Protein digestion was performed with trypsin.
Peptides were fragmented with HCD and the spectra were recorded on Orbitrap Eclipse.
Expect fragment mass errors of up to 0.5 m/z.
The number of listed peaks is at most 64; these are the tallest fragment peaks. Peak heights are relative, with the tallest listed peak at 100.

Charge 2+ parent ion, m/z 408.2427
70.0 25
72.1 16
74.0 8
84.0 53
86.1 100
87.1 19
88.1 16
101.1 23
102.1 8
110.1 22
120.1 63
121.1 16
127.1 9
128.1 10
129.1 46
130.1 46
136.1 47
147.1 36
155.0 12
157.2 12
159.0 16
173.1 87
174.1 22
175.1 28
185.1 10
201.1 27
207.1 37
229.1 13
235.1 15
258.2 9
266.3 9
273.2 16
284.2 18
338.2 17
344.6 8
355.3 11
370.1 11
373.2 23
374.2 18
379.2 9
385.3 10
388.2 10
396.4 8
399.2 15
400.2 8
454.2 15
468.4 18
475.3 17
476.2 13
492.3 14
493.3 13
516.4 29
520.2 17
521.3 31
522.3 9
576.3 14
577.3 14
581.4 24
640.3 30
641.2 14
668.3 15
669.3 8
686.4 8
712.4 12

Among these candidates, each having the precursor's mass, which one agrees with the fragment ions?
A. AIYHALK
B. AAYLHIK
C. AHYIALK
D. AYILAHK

AYILAHK, option D.

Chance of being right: 0.99
Peak annotations:
* 147.1 = y1
* 284.2 = y2
* 355.3 = y3
* 468.4 = y4
* 581.4 = y5
* 235.1 = b2
* 129.1 = y1-H2O
* 338.2 = y3-NH3
* 207.1 = a2
* 399.2 = precursor-H2O++
* 86.1 = imm. L/I
* 110.1 = imm. H
* 136.1 = imm. Y